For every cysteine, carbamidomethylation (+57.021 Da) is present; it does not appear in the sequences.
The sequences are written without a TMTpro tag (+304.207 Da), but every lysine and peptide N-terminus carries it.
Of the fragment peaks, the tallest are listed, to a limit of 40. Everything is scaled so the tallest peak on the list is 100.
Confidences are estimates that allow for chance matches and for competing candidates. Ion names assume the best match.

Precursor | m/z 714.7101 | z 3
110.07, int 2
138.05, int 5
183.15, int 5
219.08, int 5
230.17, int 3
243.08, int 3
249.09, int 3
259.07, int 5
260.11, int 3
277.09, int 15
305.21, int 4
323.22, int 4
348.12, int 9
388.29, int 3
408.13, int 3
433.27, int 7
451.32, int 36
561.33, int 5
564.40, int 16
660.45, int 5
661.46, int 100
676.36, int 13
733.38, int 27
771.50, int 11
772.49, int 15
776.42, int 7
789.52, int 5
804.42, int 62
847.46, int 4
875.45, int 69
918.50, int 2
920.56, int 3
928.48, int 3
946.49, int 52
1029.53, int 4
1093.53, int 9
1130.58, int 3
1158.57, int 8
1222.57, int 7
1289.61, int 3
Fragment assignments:
- 451.32: y1 +K
- 564.40: y2 +L
- 661.46: y3 +P
- 789.52: y4 +Q
- 920.56: y5 +M
- 433.27: b1 +Q
- 561.33: b2 +Q
- 676.36: b3 +D
- 733.38: b4 +G
- 804.42: b5 +A
- 875.45: b6 +A
- 946.49: b7 +A
- 1093.53: b8 +M(+15.99)
- 1222.57: b9 +E
- 771.50: y4-H2O
- 772.49: y4-NH3
- 928.48: b7-H2O
- 1029.53: b8-CH4SO
- 1158.57: b9-CH4SO
- 1289.61: b10-CH4SO
- 776.42: a5
- 847.46: a6
- 918.50: a7
- 219.08: AM(+15.99) internal
- 249.09: M(+15.99)E-CO internal
- 259.07: M(+15.99)E-H2O internal
- 260.11: MQ internal
- 277.09: M(+15.99)E internal
- 348.12: AM(+15.99)E internal
- 408.13: M(+15.99)EM internal
- 305.21: intact tag
Assignment: QQDGAAAM(+15.99)EMQPLK
Posterior probability: 99%
PTMs: oxidation on M8; Molecular formula: C78[13C]14H154N20[15N]4O29S2; Precursor error: -1.0 ppm; Share of listed intensity explained: 94%; Backbone bonds with an ion: 13 of 13; Protein: Plasma membrane calcium-transporting ATPase 2 (Atp2b2, P11506); Precursor neutral mass: 2141.108 Da; Residues whose order the peaks leave open: none

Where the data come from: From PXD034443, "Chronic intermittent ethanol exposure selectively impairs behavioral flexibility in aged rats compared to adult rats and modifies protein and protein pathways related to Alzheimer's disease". The sample is from Rattus norvegicus. Conditions of this sample: material: hippocampus; time: aged (70 weeks old at start); tmt mix: ethanol gavage and water gavage rats; fraction: 20. Proteolytic enzyme: trypsin. Analysis was carried out on Q Exactive HF.